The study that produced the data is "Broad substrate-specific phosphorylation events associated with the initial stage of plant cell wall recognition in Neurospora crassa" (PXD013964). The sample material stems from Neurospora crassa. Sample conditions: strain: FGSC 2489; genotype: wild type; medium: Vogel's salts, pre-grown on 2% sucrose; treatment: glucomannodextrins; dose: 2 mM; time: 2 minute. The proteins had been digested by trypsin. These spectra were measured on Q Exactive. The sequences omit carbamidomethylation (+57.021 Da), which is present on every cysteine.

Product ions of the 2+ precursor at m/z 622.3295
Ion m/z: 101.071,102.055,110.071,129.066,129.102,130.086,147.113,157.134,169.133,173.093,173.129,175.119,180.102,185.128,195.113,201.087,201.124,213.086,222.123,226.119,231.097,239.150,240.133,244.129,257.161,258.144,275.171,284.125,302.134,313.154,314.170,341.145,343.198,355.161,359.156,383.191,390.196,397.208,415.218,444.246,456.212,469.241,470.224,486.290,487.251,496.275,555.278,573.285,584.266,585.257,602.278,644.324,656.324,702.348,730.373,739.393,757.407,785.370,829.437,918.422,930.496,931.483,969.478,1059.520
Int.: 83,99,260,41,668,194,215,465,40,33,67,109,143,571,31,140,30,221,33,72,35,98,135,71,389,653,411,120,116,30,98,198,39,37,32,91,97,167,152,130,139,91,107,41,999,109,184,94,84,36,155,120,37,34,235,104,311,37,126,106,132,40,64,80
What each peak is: 147.113: y1+ +K, 275.171: y2+ +Q, 390.196: y3+ +D, 487.251: y4+ +P, 602.278: y5+ +D, 730.373: y6+ +K, 829.437: y7+ +V, 930.496: y8+ +T, 1059.520: y9+ +E, 185.128: b2+ +LA, 314.170: b3+ +E, 415.218: b4+ +T, 757.407: b7+ +VKD, 969.478: b9+ +PD, 129.102: y1-H2O+, 130.086: y1-NH3+, 257.161: y2-H2O+, 258.144: y2-NH3+, 469.241: y4-H2O+, 470.224: y4-NH3+, 584.266: y5-H2O+, 585.257: y5-NH3+, 397.208: b4-H2O+, 496.275: b5-H2O+, 739.393: b7-H2O+, 157.134: a2+, 173.093: internal AE-CO, 173.129: internal TV-CO, 201.087: internal AE, 201.124: internal TV, 213.086: internal DP, 231.097: internal ET, 244.129: internal KD, 284.125: internal AET-H2O, 302.134: internal AET, 341.145: internal PDQ, 343.198: internal VKD, 444.246: internal TVKD, 101.071: imm Q, 102.055: imm E
Proposed sequence: LAETVKDPDQK
Probability: 99%
Close rivals: none close
Mods: none; Molecular formula: C53H90N14O20; Calculated mass: 1242.6456 Da; Share of listed intensity explained: 80%; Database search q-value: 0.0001; Source protein: UTP--glucose-1-phosphate uridylyltransferase (NCU02797, Q7SEL5); Taxon: Neurospora crassa; Observed mass: 1242.644 Da